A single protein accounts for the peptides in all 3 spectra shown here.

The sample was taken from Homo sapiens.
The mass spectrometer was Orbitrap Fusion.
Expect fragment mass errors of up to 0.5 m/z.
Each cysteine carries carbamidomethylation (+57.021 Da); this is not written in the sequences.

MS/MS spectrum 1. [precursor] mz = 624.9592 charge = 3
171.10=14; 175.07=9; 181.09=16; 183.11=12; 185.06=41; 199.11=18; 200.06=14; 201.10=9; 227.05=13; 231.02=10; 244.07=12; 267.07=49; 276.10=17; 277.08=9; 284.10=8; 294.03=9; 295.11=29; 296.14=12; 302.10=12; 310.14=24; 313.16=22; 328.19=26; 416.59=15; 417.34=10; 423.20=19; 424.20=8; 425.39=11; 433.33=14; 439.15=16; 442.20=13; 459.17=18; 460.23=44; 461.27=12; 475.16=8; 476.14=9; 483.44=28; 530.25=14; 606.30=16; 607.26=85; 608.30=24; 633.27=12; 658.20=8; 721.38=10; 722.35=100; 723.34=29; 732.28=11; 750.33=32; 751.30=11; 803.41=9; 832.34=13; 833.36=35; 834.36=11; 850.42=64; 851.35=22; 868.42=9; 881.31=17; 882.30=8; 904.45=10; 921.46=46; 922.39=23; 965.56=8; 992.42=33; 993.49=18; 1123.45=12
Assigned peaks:
y1 +R(+10) 185.06
y2 +Q 313.16
y3 +F 460.23
y4 +F 607.26
y5 +D 722.35
y6 +Q 850.42
y7 +A 921.46
y8 +A 992.42
y9 +M 1123.45
b2 +FF 295.11
b3 +Q 423.20
b6 +PTE 750.33
b7 +M 881.31
y3-18 442.20
y6-18 832.34
y6-17 833.36
b6-18 732.28
a2 267.07
y4 iso1 608.30
y5 iso1 723.34
b6 iso1 751.30
y6-17 iso1 834.36
y6 iso1 851.35
b7 iso1 882.30
y7 iso1 922.39
y8 iso1 993.49
Proposed peptide: FFQPTEMAAQDFFQR(+10), 99%

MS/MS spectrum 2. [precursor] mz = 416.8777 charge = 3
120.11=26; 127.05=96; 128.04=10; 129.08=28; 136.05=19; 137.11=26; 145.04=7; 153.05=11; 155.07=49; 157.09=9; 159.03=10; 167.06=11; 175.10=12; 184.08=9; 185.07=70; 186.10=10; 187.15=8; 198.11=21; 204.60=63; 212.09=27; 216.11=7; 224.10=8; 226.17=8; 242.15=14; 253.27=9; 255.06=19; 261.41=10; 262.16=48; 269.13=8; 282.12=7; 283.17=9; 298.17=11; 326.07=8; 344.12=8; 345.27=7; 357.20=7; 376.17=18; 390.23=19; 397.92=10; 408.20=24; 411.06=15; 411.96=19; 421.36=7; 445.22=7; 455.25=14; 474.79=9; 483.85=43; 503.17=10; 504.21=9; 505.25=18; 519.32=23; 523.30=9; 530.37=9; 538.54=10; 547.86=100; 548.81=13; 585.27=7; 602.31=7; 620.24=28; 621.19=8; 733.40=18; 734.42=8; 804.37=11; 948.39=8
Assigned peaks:
y1 +R(+10) 185.07
y3 +GR(+10) 408.20
y3^2+ 204.60
y4 +D 523.30
y4^2+ 262.16
y6^2+ +LD 376.17
y7^2+ +A 411.96
y8^2+ +S 455.25
y9^2+ +G 483.85
y10^2+ +A 519.32
y11^2+ +G 547.86
b2 +GP 155.07
b3 +G 212.09
b4 +A 283.17
b10^2+ 421.36
y3-18 390.23
y4-18 505.25
y5-18 620.24
b2-18 137.11
a2 127.05
a3 184.08
prec-18^3+ 411.06
Proposed peptide: GPGAGSALDDGR(+10)R(+10), 99%

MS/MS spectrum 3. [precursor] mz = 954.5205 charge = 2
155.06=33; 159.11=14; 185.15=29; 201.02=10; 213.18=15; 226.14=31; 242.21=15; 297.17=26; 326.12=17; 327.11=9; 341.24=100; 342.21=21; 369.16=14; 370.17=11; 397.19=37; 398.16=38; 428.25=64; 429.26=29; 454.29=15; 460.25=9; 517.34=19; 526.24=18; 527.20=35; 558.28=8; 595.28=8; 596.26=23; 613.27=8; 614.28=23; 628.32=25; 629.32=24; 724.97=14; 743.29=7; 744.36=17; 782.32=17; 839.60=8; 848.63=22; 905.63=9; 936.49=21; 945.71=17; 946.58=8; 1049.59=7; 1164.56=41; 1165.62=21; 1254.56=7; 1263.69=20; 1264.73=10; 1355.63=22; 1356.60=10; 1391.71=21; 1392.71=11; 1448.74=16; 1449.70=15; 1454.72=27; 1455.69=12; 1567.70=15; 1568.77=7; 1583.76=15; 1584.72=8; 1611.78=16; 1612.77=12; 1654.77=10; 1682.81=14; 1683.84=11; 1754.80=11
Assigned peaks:
y1 +K(+8) 155.06
y2 +A 226.14
y3 +A 297.17
y4 +Y 460.25
y5 +G 517.34
y7 +VQ 744.36
y11 1254.56
y12 +T 1355.63
y13 +V 1454.72
y14 +I 1567.70
y15^2+ +Q 848.63
b2 +VL 213.18
b3 +Q 341.24
b4 +I 454.29
b9 1049.59
b10 +D 1164.56
b11 +V 1263.69
b12 +Q 1391.71
b13 +G 1448.74
b13^2+ 724.97
b14 +Y 1611.78
b15 +A 1682.81
y15-18^2+ 839.60
a2 185.15
prec-18^2+ 945.71
b10 iso1 1165.62
b11 iso1 1264.73
y12 iso1 1356.60
b12 iso1 1392.71
b13 iso1 1449.70
y13 iso1 1455.69
y14 iso1 1568.77
b14 iso1 1612.77
b15 iso1 1683.84
Proposed peptide: VLQIVTNR(+10)DDVQGYAAK(+8), 99%

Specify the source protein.
AP-2 complex subunit alpha-1 (AP2A1, O95782).

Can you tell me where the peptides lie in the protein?
VLQIVTNRDDVQGYAAK (465-481), GPGAGSALDDGRR (621-633), FFQPTEMAAQDFFQR (864-878).

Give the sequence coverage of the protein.
Of the 977 residues in the protein, the peptides cover 45, or 5%.